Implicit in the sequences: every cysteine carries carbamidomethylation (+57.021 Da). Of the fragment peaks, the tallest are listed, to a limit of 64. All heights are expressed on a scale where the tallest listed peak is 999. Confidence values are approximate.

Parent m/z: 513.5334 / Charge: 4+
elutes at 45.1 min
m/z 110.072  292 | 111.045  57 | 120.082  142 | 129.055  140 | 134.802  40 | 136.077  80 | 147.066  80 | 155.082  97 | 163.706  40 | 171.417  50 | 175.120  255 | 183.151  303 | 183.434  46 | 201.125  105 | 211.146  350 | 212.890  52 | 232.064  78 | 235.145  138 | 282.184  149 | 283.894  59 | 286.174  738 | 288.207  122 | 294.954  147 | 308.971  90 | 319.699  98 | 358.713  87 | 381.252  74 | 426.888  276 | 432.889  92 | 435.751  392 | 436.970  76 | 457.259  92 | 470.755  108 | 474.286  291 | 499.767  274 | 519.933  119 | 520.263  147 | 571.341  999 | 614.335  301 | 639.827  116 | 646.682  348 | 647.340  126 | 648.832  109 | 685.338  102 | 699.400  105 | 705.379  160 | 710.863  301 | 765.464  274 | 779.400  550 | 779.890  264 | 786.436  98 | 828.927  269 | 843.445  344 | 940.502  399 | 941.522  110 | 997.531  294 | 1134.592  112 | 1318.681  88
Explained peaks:
- y1 +R, 175.120
- y2 +L, 288.207
- y3 +W, 474.286
- y4 +P, 571.341
- y4^2, 286.174
- y6 +GA, 699.400
- y7 +S, 786.436
- y8 +G, 843.445
- y9 +P, 940.502
- y9^2, 470.755
- y10 +G, 997.531
- y11 +H, 1134.592
- y14^2 +SAQ, 710.863
- y15^2 +H, 779.400
- y15^3, 519.933
- y16^2 +V, 828.927
- y18^3 +LA, 614.335
- y19^3 +P, 646.682
- b2 +LP, 211.146
- b15^2, 705.379
- y3-17, 457.259
- a2, 183.151
- internal-GP, 155.082
- internal-PLA, 282.184
- internal-PLAV, 381.252
- Imm-H, 110.072
- y15^3 isotope, 520.263
Assignment: LPLAVHSAQHGPGSGAPWLR (prob. 99%)
PTMs: none; Calculated monoisotopic mass: 2050.0861 Da; Protein match: Putative uncharacterized protein IRX2-DT (IRX2-DT, Q86SI9); Protein's organism: Homo sapiens; Order not shown by the fragments: L3-A4, S7-Q9

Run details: Species of origin: Homo sapiens. Peptides were produced with trypsin as the protease. The fragmentation method was HCD.